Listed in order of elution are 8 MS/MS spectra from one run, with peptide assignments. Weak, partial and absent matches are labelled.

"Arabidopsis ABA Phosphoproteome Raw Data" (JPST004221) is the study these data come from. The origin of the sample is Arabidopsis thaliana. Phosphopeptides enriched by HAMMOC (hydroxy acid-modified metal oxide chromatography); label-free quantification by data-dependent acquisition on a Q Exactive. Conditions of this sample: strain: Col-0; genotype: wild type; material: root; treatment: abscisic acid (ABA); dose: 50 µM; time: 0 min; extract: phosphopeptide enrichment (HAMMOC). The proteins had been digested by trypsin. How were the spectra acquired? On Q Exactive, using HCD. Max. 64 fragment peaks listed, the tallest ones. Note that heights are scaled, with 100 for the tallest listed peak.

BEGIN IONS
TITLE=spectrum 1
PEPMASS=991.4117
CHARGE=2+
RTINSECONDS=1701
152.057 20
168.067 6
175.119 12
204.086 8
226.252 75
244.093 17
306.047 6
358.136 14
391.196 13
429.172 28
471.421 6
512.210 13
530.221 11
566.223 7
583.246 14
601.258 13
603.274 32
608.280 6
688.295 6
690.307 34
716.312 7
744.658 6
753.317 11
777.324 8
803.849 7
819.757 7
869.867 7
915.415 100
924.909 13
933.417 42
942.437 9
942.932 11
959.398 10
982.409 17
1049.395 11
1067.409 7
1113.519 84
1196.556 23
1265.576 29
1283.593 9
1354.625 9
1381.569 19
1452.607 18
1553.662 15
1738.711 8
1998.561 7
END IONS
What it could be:
#1 NENATAST[Phospho]PTPGASPDSER, firm, 98%
Elemental formula: C75H121N24O37P | Theoretical neutral mass: 1980.8062 Da | Neutral mass: 1980.809 Da | Order not fixed by the main ion series: N1-E2, P9-T10, P11-A13, P15-D16, S17-E18
Peaks accounted for:
* 915.415 = y9+
* 1113.519 = y11+
* 690.307 = y6+
* 603.274 = y5+
* 429.172 = b4+
* 1196.556 = y12-H3PO4+
* 1381.569 = y13+
* 1452.607 = y14+
* 244.093 = b2+
* 982.409 = p-H2O++
* 1553.662 = y15+
* 583.246 = b6-H2O+
* 358.136 = b3+
* 391.196 = y3+
* 512.210 = b5-H2O+
* 601.258 = b6+
* 175.119 = y1+
* 942.932 = p-H3PO4++ M+1
* 530.221 = b5+
* 1049.395 = b10-H2O+
* 1354.625 = y14-H3PO4+
* 1283.593 = y13-H3PO4+
* 942.437 = p-H3PO4++
* 777.324 = y15++
* 1738.711 = y17+
* 869.867 = y17++
* 1067.409 = b10+
* 803.849 = y16-H2O++
* 688.295 = b7+

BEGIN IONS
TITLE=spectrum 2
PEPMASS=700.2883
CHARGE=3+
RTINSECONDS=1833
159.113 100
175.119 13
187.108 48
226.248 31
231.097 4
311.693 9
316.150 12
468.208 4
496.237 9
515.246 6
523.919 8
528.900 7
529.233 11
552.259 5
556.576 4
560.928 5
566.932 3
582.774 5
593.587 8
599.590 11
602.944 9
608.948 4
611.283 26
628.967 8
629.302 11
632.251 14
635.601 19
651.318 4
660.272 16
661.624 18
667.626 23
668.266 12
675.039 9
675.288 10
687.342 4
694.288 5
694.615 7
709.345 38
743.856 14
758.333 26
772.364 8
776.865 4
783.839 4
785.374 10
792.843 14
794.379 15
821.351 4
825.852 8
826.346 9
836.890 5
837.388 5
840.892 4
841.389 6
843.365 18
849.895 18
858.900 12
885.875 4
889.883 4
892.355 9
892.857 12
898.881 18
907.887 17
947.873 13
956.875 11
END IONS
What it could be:
#1 SVETS[Phospho]PVGYQS[Phospho]DKDRDR, good, 90%
Elemental formula: C79H129N25O38P2 | Theoretical neutral mass: 2097.8406 Da | Neutral mass: 2097.843 Da | Order not fixed by the main ion series: S1-V2, T4-S5, P6-V7, G8-D16
Peaks accounted for:
* 159.113 = a2+
* 187.108 = b2+
* 709.345 = y12-H3PO4++
* 758.333 = y12++
* 611.283 = y10-H3PO4++
* 667.626 = p-H3PO4+++
* 843.365 = y14-H3PO4++
* 907.887 = y15-H3PO4++
* 660.272 = y10++
* 792.843 = y13-H3PO4++
* 947.873 = y15-H2O++
* 175.119 = y1+
* 316.150 = b3+
* 892.857 = y14++ M+1
* 956.875 = y15++
* 892.355 = y14++
* 694.615 = p-NH3+++
* 582.774 = y9-H3PO4++
* 694.288 = p-H2O+++
* 231.097 = int ET

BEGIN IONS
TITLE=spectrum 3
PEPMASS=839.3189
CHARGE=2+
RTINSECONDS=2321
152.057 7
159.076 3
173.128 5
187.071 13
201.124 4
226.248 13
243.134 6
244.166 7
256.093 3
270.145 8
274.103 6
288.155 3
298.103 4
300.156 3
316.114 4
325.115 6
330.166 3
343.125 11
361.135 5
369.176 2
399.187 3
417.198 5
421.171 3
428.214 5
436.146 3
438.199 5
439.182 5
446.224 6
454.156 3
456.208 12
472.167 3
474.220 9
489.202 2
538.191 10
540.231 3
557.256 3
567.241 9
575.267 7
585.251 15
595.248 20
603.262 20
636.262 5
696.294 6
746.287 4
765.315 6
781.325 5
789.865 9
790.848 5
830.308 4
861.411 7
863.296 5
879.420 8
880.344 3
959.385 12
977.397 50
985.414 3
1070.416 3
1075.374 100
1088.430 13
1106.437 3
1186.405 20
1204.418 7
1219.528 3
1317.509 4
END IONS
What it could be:
#1 GESSLEPDS[Phospho]TPS[Phospho]SPK, tentative, 60%
#2 GESSLEPDS[Phospho]TPSS[Phospho]PK, speculative, 20%
#3 GESSLEPDST[Phospho]PS[Phospho]SPK, speculative, 10%
Neutral mass: 1676.623 Da
Peaks accounted for (first sequence):
* 1075.374 = y9+
* 977.397 = y9-H3PO4+
* 595.248 = y5+
* 603.262 = b6+
* 1186.405 = y10-H2O+
* 585.251 = b6-H2O+
* 187.071 = b2+
* 456.208 = b5-H2O+
* 343.125 = b4-H2O+
* 538.191 = y9++
* 474.220 = b5+
* 270.145 = int SSL-H2O
* 1204.418 = y10+
* 575.267 = a6+
* 244.166 = y2+
* 274.103 = b3+
* 446.224 = a5+
* 765.315 = y7-H3PO4+
* 243.134 = int LE
* 696.294 = y6+
* 417.198 = int ESSL
* 863.296 = y7+
* 173.128 = int SL-CO
* 361.135 = b4+
* 1317.509 = y11+
* 201.124 = int SL
* 746.287 = y13++
* 830.308 = p-H2O++
* 159.076 = a2+
* 985.414 = b10-H3PO4+
* 256.093 = b3-H2O+
* 1106.437 = y10-H3PO4+
* 1219.528 = y11-H3PO4+
* 288.155 = int SSL
* 880.344 = y8-H3PO4+
* 330.166 = int SLE
* 489.202 = y9-H3PO4++

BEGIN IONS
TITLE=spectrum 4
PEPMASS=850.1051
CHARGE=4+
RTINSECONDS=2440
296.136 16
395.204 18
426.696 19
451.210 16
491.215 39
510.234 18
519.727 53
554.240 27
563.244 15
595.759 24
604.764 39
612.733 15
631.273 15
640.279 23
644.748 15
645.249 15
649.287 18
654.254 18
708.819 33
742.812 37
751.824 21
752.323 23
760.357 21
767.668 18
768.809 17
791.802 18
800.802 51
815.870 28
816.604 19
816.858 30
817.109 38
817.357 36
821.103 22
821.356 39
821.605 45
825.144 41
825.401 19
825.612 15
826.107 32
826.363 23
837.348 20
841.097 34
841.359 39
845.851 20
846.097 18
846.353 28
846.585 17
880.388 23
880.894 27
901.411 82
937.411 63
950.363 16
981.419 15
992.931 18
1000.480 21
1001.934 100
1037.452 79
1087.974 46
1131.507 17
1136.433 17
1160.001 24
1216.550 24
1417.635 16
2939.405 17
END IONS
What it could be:
#1 ASHVS[Phospho]TATDEGSTAENEDVAESEVGGGSSSNHAK, tentative, 60%
#2 ASHVST[Phospho]ATDEGSTAENEDVAESEVGGGSSSNHAK, speculative, 20%
#3 ASHVSTAT[Phospho]DEGSTAENEDVAESEVGGGSSSNHAK, speculative, 5%
Neutral mass: 3396.391 Da
Peaks accounted for (first sequence):
* 1001.934 = y20++
* 901.411 = y10+
* 1037.452 = y21++
* 937.411 = y19++
* 519.727 = b11-H3PO4++
* 1087.974 = y22++
* 491.215 = b10-H3PO4++
* 708.819 = y15++
* 846.353 = p-NH3++++ M+2
* 815.870 = y17++
* 880.894 = y18++ M+1
* 1160.001 = y24++
* 1216.550 = y13+
* 880.388 = y18++
* 1000.480 = y11+
* 845.851 = p-NH3++++
* 426.696 = b9-H3PO4++
* 395.204 = b4+
* 846.097 = p-NH3++++ M+1
* 649.287 = b14-H3PO4++
* 992.931 = y20-H2O++
* 1136.433 = b11+
* 451.210 = y10++
* 296.136 = b3+
* 950.363 = b9+
* 563.244 = b12-H3PO4++
* 981.419 = b10-H3PO4+
* 825.612 = p-H3PO4++++

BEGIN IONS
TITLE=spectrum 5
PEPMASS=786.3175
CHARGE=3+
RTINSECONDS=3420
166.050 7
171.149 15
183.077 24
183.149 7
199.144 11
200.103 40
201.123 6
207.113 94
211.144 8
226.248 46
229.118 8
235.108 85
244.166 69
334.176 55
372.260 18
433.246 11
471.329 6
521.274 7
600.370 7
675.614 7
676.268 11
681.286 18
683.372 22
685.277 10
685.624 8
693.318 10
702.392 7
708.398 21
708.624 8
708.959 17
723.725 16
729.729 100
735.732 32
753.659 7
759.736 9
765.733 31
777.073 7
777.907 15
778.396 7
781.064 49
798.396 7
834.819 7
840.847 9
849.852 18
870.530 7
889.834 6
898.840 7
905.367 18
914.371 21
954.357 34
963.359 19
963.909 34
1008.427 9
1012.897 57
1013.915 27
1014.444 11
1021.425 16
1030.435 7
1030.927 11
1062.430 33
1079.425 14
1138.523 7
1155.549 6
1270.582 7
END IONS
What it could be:
#1 AQPLSEDNTS[Phospho]M[Oxidation]EC[Carbamidomethyl]DPINDPK, speculative, 35%
#2 AQPLS[Phospho]EDNTSM[Oxidation]EC[Carbamidomethyl]DPINDPK, speculative, 15%
#3 AQPLSEDNT[Phospho]SM[Oxidation]EC[Carbamidomethyl]DPINDPK, speculative, 10%
Neutral mass: 2355.931 Da
Peaks accounted for (first sequence):
* 244.166 = y2+
* 200.103 = b2+
* 183.077 = b2-NH3+
* 683.372 = y6+
* 1079.425 = y18++
* 1030.435 = y18-H3PO4++
* 753.659 = p-H3PO4+++
* 798.396 = y7+

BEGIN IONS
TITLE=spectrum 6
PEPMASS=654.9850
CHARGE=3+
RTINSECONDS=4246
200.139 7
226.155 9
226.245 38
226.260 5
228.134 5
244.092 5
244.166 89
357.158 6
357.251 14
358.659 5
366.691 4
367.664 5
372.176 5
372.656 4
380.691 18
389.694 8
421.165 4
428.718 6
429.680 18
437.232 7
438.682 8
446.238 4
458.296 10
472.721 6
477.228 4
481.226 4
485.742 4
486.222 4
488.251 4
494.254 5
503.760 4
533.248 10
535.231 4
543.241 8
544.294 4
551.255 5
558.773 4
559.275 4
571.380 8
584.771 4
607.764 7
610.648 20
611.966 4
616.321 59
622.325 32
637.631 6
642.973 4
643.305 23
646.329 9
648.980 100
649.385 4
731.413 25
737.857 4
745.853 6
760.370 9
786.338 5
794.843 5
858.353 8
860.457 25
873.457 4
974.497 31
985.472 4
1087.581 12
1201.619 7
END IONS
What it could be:
#1 ESKS[Phospho]HLNLNEC[Carbamidomethyl]LTLPK, tentative, 55%
#2 ES[Phospho]KSHLNLNEC[Carbamidomethyl]LTLPK, tentative, 40%
Species: Arabidopsis thaliana | Neutral mass: 1961.933 Da
Peaks accounted for (first sequence):
* 648.980 = p-H2O+++
* 244.166 = y2+
* 622.325 = p-H3PO4+++
* 974.497 = y8+
* 860.457 = y7+
* 731.413 = y6+
* 429.680 = b7-H2O++
* 357.251 = y3+
* 1087.581 = y9+
* 458.296 = y4+
* 226.155 = y2-H2O+
* 543.241 = b9-H2O++
* 389.694 = b7-H3PO4++
* 438.682 = b7++
* 571.380 = y5+
* 858.353 = b7-H2O+
* 200.139 = int LN-CO
* 1201.619 = y10+
* 607.764 = b10-H2O++
* 794.843 = b13-H2O++
* 551.255 = b5-H3PO4+
* 228.134 = int LN
* 244.092 = int NE
* 486.222 = b8-H2O++
* 488.251 = int C[Carbamidomethyl]LTL
* 372.656 = b6-H2O++
* 611.966 = y15+++
* 446.238 = b8-H3PO4++
* 544.294 = y9++

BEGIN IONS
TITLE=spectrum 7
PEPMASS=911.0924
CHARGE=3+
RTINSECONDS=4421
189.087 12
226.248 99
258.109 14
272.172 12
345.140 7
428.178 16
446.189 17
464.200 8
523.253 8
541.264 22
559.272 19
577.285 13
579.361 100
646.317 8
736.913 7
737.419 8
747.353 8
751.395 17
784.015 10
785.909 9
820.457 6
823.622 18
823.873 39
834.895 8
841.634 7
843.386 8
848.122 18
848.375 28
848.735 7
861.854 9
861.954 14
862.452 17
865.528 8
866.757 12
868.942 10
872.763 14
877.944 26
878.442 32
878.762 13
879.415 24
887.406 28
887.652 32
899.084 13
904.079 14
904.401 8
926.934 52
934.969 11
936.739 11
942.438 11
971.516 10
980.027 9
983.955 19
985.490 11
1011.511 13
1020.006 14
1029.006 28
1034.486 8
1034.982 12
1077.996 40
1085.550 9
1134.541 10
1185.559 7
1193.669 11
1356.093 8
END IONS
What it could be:
#1 TSSSTISTNPSS[Phospho]PIS[Phospho]TASTGKPPLPR, tentative, 40%
#2 TSSSTISTNPSS[Phospho]PISTAS[Phospho]TGKPPLPR, speculative, 30%
#3 TSSSTISTNPSS[Phospho]PIST[Phospho]ASTGKPPLPR, speculative, 20%
Neutral mass: 2730.255 Da
Peaks accounted for (first sequence):
* 579.361 = y5+
* 926.934 = y17++
* 1077.996 = y20++
* 878.442 = p-H3PO4+++
* 1029.006 = y20-H3PO4++
* 877.944 = y17-H3PO4++
* 879.415 = b9+
* 559.272 = b6-H2O+
* 983.955 = y18++
* 446.189 = b5-H2O+
* 751.395 = y14++
* 258.109 = b3-H2O+
* 577.285 = b6+
* 272.172 = y2+
* 189.087 = b2+
* 1034.982 = y19++ M+1
* 1193.669 = y12-H3PO4+
* 934.969 = y18-H3PO4++
* 985.490 = y19-H3PO4++
* 1134.541 = y21++
* 785.909 = y15-H3PO4++
* 1085.550 = y21-H3PO4++
* 747.353 = b8-H2O+
* 1034.486 = y19++
* 646.317 = y12++
* 834.895 = y15++
* 865.528 = y8+
* 464.200 = b5+
* 345.140 = b4-H2O+

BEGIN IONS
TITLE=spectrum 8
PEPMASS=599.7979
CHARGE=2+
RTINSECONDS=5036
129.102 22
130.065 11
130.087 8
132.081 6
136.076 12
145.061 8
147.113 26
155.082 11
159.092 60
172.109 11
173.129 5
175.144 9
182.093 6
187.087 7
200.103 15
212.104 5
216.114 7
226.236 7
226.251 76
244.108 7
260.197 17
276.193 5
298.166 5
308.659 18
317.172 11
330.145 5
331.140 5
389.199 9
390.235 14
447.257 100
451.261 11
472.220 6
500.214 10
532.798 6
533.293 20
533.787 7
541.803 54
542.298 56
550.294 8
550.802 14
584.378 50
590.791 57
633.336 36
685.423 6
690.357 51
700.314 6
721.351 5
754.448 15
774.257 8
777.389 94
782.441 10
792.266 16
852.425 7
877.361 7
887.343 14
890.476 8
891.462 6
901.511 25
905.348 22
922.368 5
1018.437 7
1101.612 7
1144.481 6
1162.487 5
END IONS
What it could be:
#1 QAFS[Phospho]TPNLLK, good, 95%
Elemental formula: C51H84N13O18P | Theoretical neutral mass: 1197.5795 Da | Neutral mass: 1197.581 Da | Order not fixed by the main ion series: Q1-A2, P6-L8
Peaks accounted for:
* 590.791 = p-H2O++
* 584.378 = y5+
* 147.113 = y1+
* 901.511 = y8-H3PO4+
* 129.102 = y1-H2O+
* 260.197 = y2+
* 754.448 = y7-H3PO4+
* 200.103 = b2+
* 172.109 = a2+
* 451.261 = y8-H3PO4++
* 130.087 = y1-NH3+
* 852.425 = y7+
* 685.423 = y6+
* 182.093 = b2-H2O+
* 922.368 = b8-NH3+
* 330.145 = b3-NH3+